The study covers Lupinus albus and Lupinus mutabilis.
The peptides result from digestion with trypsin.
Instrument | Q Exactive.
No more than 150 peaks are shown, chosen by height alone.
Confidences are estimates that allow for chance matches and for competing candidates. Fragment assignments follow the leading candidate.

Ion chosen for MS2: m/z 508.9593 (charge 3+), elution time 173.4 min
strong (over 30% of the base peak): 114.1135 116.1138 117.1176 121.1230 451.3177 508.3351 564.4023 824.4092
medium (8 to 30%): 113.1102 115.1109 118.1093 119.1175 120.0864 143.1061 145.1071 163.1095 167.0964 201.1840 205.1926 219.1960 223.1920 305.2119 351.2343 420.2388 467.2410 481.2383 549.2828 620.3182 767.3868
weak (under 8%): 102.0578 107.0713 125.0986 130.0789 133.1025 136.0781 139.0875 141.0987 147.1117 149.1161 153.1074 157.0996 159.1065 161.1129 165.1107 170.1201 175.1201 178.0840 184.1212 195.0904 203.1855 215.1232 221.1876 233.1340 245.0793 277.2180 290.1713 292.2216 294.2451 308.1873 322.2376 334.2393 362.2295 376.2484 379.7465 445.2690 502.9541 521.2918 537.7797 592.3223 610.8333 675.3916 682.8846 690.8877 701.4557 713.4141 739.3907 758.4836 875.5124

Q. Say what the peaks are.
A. 113.1102 = reporter ion | 114.1135 = reporter ion | 115.1109 = reporter ion | 116.1138 = reporter ion | 117.1176 = reporter ion | 118.1093 = reporter ion | 119.1175 = reporter ion | 305.2119 = intact tag | 351.2343 = y3 2+ | 379.7465 = y4 2+ | 420.2388 = b1 | 451.3177 = y1 | 481.2383 = b6 2+ | 502.9541 = parent-H2O 3+ | 521.2918 = a2 | 537.7797 = b7 2+ | 549.2828 = b2 | 564.4023 = y2 | 592.3223 = a3 | 620.3182 = b3 | 701.4557 = y3 | 739.3907 = a4 | 758.4836 = y4 | 767.3868 = b4 | 824.4092 = b5

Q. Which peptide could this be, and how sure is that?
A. (itraq8)-DEAFGHLK(itraq8)
Match confidence: very strong, 99%